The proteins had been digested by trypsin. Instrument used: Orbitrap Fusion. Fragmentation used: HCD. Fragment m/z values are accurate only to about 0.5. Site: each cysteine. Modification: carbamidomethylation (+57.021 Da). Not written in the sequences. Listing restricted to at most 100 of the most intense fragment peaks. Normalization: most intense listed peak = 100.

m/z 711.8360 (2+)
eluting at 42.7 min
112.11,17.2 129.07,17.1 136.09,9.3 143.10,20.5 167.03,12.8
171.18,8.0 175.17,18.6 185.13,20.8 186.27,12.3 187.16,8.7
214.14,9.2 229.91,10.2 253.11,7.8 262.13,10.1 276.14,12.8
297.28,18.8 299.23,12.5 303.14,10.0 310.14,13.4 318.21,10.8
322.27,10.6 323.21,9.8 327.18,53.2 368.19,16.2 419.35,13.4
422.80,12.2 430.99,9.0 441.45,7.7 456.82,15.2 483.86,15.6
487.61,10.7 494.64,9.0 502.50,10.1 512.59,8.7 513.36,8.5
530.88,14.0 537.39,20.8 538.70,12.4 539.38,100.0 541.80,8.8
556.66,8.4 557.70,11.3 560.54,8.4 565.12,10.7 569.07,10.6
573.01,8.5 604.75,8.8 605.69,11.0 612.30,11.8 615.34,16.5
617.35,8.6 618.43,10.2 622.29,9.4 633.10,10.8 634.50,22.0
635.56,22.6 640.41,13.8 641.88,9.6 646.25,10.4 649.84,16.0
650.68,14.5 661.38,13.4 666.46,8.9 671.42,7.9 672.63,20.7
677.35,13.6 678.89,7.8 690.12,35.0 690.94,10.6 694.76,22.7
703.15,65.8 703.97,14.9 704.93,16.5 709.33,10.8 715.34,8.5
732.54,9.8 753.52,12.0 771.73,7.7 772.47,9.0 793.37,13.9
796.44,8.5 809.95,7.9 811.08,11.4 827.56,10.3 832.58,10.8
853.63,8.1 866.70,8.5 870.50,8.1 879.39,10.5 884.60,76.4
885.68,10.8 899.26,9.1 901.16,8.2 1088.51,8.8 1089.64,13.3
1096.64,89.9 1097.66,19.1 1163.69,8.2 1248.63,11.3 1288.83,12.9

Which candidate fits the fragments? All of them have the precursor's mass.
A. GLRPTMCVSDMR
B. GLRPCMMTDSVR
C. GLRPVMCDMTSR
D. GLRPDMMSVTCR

Pick D, GLRPDMMSVTCR. Matched b and y ions: 5 for A, 6 for B, 8 for C and 11 for D.

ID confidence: firm, 99%
What each peak is: 143.10 a2 | 171.18 b2 | 175.17 y1 | 299.23 a3 | 310.14 b3-NH3 | 318.21 y2-NH3 | 327.18 b3 | 539.38 b5 | 622.29 y5 | 703.15 precursor-H2O(2+) | 753.52 y6 | 870.50 b8-H2O | 884.60 y7 | 885.68 y7 iso1 | 1088.51 b10 | 1096.64 y9 | 1097.66 y9 iso1 | 1248.63 b11